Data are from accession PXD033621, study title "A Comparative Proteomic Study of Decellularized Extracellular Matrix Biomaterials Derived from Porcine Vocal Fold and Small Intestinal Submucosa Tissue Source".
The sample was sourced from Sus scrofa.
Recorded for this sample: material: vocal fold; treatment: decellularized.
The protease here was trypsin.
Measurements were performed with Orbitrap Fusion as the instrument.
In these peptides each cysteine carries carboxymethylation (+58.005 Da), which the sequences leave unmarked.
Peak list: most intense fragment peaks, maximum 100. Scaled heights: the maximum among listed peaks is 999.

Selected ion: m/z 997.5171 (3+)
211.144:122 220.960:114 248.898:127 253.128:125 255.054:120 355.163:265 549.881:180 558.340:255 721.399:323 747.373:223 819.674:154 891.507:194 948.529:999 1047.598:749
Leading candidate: LMEPIYLVEIQCPEQVVGGIYGVLNR (60%)
Precursor neutral mass: 2989.529 Da
Peak labels: [(948.529, "y9"), (1047.598, "y10"), (721.399, "y6"), (355.163, "int(PEQ)"), (558.340, "y5"), (747.373, "b6"), (891.507, "y8"), (211.144, "int(PI)")]